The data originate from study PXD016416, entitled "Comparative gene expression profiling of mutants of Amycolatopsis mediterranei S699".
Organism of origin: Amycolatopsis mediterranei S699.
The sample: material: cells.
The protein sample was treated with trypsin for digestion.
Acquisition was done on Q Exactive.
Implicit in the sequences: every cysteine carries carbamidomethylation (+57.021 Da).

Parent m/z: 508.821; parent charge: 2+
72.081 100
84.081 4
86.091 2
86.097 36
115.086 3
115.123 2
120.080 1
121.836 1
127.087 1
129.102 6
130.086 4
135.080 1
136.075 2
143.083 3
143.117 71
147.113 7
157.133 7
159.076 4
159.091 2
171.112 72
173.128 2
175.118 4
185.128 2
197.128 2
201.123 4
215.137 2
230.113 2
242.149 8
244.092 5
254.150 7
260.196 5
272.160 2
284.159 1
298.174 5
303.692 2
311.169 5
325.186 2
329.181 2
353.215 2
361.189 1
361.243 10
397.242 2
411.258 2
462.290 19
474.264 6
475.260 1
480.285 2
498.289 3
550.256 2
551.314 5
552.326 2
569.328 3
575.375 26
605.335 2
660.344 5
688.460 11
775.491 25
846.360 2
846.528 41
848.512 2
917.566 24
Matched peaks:
- y1 +K, 147.113
- y2 +L, 260.196
- y3 +T, 361.243
- y4 +T, 462.290
- y5 +I, 575.375
- y6 +I, 688.460
- y7 +S, 775.491
- y8 +A, 846.528
- y9 +A, 917.566
- b2 +VA, 171.112
- b3 +A, 242.149
- b4 +S, 329.181
- y1-18, 129.102
- y1-17, 130.086
- b4-18, 311.169
- a2, 143.117
- int AA-28, 115.086
- int AA, 143.083
- int AS, 159.076
- int SI-28, 173.128
- int IT-18, 197.128
- int SI, 201.123
- int IT, 215.137
- int AAS, 230.113
- int ASI-18, 254.150
- int ASI, 272.160
- imm(V), 72.081
- imm(K-17), 84.081
- imm(L/I), 86.097
ID: VAASIITTLK
Confidence: very strong
Alternative assignments: none in contention
Elemental formula: C46H85N11O14
Calculated mass: 1015.6277 Da
Share of listed intensity explained: 86%
Backbone bonds with an ion: 9 of 9
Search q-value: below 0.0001
Species: Amycolatopsis mediterranei
Observed mass: 1015.627 Da